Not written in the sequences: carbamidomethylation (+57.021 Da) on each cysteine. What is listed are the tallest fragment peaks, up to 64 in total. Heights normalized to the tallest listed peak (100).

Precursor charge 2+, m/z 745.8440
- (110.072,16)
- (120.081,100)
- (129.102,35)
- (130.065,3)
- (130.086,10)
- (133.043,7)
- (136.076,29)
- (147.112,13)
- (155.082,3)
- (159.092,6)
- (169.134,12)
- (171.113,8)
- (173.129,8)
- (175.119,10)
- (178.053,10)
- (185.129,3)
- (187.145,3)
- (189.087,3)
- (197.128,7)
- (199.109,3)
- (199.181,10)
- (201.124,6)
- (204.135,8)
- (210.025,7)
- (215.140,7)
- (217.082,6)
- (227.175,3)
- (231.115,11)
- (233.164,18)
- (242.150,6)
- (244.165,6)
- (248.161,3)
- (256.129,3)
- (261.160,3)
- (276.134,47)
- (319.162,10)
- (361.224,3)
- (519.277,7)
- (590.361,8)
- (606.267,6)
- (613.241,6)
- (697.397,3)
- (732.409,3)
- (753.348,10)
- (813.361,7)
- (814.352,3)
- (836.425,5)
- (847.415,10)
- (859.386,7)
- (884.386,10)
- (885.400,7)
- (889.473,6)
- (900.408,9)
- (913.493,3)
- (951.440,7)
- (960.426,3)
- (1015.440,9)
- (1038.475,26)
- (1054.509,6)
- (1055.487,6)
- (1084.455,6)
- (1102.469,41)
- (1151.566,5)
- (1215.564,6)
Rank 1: GAFISN[+0.9840]FSM[+15.9949]TVDGK 99%
Mods: deamidation on N6 and oxidation on M9
Elemental formula: C65H99N15O23S
Calculated monoisotopic mass: 1489.6759 Da
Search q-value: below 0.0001
Source protein: Inter-alpha-trypsin inhibitor heavy chain H2 (ITIH2, P19823)
Position in protein: 113-126
Organism: Homo sapiens
Order taken from the database: G1-F3, S8-M9, T10-V11
Identified fragments:
immonium F: 120.081
y1-H2O+: 129.102
y1-NH3+: 130.086
y1+: 147.112
int(IS-CO): 173.129
int(IS): 201.124
y2+: 204.135
int(FI-CO): 233.164
int(FI): 261.160
b3+: 276.134
y3+: 319.162
y5+: 519.277
y7+: 753.348
y8+: 900.408
y9-CH4SO+: 951.440
y9+: 1015.440
y10-CH4SO+: 1038.475
y10-H2O+: 1084.455
y10+: 1102.469
y11+: 1215.564

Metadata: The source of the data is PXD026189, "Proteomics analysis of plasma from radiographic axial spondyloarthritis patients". The origin of the sample is Homo sapiens. Experimental condition: material: depleted plasma; treatment: adalimumab; clinical group: axial spondyloarthritis, non-responder. Protease: trypsin. Data acquired on Q Exactive HF.